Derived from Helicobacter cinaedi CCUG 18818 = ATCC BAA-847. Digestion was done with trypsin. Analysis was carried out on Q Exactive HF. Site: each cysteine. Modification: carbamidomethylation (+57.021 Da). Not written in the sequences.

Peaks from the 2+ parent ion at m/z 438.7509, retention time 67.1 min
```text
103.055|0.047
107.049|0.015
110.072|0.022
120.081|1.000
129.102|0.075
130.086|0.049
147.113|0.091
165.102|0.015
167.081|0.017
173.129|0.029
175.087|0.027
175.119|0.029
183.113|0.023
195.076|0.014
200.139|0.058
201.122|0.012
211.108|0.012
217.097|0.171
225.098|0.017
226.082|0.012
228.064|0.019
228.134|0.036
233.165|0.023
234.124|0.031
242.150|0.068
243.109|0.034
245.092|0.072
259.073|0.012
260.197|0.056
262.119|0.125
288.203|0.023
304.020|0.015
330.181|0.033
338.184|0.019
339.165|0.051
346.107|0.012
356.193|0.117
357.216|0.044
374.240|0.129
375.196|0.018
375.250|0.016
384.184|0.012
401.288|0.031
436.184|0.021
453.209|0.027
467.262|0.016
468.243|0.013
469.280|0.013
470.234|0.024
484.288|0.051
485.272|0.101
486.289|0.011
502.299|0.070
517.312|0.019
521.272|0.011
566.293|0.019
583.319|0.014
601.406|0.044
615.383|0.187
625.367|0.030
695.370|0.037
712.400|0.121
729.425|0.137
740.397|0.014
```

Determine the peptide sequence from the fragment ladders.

A neutral mass of 875.487 Da follows from the precursor at m/z 438.7509 with charge 2+.

y series, read from the C-terminus, starting from water plus a proton (19.018):
y1 147.113: +128.095 = K
y2 260.197: +113.084 = L/I
y3 374.240: +114.043 = N
y4 502.299: +128.059 = Q
y5 615.383: +113.084 = L/I
y6 729.425: +114.042 = N
From the last y ion to the whole peptide (MH+): 147.07 = F

FNLQNLK is the matched peptide, and its calculated mass is 875.487 Da. The mass differences alone cannot distinguish L from I.

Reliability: 0.99
Explained peaks: 120.081 = Imm-F; 129.102 = y1-H2O; 130.086 = y1-NH3; 147.113 = y1; 200.139 = int NL-CO; 228.134 = int NL; 234.124 = a2; 242.150 = int LQ; 243.109 = int QN; 245.092 = b2-NH3; 260.197 = y2; 262.119 = b2; 356.193 = int NLQ; 357.216 = y3-NH3; 374.240 = y3; 469.280 = int LQNL; 470.234 = int NLQN; 484.288 = y4-H2O; 485.272 = y4-NH3; 502.299 = y4; 615.383 = y5; 712.400 = y6-NH3; 729.425 = y6